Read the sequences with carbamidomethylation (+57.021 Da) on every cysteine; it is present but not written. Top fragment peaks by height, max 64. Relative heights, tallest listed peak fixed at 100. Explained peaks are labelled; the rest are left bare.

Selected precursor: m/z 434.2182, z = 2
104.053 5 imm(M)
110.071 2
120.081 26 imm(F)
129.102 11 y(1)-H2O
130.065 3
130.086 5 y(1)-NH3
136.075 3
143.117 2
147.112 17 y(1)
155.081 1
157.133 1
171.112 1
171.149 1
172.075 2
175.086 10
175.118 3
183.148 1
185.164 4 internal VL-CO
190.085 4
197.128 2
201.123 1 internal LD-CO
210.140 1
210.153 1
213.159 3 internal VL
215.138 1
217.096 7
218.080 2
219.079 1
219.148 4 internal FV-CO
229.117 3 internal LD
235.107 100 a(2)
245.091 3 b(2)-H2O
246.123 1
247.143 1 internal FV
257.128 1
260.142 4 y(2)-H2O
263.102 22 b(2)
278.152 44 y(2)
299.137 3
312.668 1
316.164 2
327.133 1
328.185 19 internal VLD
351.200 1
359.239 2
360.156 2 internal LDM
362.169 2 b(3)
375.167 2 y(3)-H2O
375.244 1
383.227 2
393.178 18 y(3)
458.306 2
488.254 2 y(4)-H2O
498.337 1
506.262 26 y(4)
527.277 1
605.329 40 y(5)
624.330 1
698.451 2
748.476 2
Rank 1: DFVLDMK (firm)
Modified residues: none
Chemical formula: C39H62N8O12S
Intensity explained: 83%
Bond coverage: 5 of 6
Protein match: Na(+)/H(+) exchange regulatory cofactor NHE-RF1-like (LOC116300885, A0A6P8IG82)
Residues: 237-243
Neutral mass: 866.422 Da
Cleavage: one end was not made by the enzyme
Residues whose order the peaks leave open: D1-F2

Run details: The specimen is from Actinia fragacea. Enzyme used for proteolysis: trypsin. Instrument | Q Exactive HF.